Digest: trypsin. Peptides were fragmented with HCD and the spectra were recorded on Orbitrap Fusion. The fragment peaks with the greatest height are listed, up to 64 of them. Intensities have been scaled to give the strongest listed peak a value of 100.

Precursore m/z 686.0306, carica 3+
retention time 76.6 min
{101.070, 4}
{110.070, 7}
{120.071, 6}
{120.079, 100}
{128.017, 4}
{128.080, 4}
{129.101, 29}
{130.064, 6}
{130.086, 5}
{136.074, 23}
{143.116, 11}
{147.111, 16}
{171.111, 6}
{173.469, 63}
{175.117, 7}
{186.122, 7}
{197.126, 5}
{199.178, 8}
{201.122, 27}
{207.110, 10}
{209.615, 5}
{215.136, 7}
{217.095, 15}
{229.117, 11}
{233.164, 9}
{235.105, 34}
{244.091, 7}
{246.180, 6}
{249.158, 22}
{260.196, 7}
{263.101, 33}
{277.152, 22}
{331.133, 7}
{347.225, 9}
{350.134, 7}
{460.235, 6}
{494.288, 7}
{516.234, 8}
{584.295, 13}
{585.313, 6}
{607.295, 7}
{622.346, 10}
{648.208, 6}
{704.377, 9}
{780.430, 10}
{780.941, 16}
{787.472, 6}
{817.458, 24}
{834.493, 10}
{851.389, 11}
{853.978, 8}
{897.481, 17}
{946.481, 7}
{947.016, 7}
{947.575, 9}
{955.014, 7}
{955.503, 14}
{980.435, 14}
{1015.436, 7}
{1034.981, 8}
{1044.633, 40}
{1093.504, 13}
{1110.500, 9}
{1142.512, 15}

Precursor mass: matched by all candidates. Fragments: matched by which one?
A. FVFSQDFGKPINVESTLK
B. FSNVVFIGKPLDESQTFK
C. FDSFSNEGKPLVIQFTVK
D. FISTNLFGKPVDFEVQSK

Chosen: C (FDSFSNEGKPLVIQFTVK). Matched b and y fragment ions: 4 for A, 4 for B, 15 for C and 3 for D.

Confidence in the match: 0.99
What each peak is:
| m/z | ion |
|---|---|
| 101.070 | imm(Q) |
| 120.079 | imm(F) |
| 129.101 | y_1-H2O |
| 130.086 | y_1-NH3 |
| 147.111 | y_1 |
| 186.122 | internal GK |
| 201.122 | internal TV |
| 235.105 | a_2 |
| 244.091 | internal NE |
| 246.180 | y_2 |
| 263.101 | b_2 |
| 347.225 | y_3 |
| 350.134 | b_3 |
| 494.288 | y_4 |
| 622.346 | y_5 |
| 780.430 | y_14++ |
| 817.458 | y_7-NH3 |
| 834.493 | y_7 |
| 853.978 | y_15++ |
| 897.481 | y_16++ |
| 946.481 | b_17-H2O++ |
| 947.575 | y_8 |
| 955.014 | y_17++ |
| 955.503 | b_17++ |
| 1044.633 | y_9 |